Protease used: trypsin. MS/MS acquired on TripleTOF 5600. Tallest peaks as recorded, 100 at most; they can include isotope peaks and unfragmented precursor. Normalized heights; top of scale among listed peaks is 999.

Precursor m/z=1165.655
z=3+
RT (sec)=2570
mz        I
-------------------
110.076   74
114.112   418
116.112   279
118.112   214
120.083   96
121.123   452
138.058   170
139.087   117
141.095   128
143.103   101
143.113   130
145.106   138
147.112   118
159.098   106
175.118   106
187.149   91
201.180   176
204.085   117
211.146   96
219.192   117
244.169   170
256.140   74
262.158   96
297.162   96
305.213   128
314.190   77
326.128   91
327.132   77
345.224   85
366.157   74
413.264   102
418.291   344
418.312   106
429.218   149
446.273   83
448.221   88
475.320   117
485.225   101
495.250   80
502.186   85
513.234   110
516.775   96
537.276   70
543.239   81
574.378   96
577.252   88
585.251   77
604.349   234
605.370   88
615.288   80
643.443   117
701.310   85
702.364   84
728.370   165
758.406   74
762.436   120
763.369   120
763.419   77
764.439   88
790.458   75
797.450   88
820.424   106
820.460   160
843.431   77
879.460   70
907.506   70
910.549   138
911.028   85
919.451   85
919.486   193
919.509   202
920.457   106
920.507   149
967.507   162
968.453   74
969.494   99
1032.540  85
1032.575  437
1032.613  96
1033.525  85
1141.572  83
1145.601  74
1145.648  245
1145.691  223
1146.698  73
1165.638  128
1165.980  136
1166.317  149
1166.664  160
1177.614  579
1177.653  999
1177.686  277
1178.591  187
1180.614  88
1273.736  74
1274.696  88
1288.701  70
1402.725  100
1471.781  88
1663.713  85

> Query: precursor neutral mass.
Take the m/z, subtract 1.00728, multiply what remains by 3, and you get 3493.943 Da.

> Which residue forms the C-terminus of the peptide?
The residue is arginine (R).

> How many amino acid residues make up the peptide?
Length: 26 residues.

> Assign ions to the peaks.
175.118 y1+ +R, 345.224 y3+ +GI, 446.273 y4+ +T, 763.419 y7+ +PGY, 820.424 y8+ +G, 967.507 y9+ +F, 1177.653 y11+ +PL, 910.549 y14++ +PLK[iTRAQ8plex], 418.291 b1+ +[iTRAQ8plex]-I, 475.320 b2+ +G, 604.349 b3+ +E, 919.486 b5+ +WE, 1032.575 b6+ +L, 1145.648 b7+ +I, 1402.725 b9+ +QE, 1471.781 b10-H2O+, 643.443 internal PLK[iTRAQ8plex], 305.213 intact tag, 114.112 tag reporter, 116.112 tag reporter, 118.112 tag reporter

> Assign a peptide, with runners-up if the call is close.
  [iTRAQ8plex]-IGEWELIQESSVPLK[iTRAQ8plex]PLFGPGYTGIR - firm

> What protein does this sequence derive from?
Triosephosphate isomerase (USP5, A0ABI7XRR2), residues 337 to 362.

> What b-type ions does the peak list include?
b1, b2, b3, b5, b6, b7 and b9.

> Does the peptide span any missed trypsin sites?
None.

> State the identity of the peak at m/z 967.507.
m/z 967.507 is identified as y9+, representing the last 9 residues (FGPGYTGIR), charge 1+.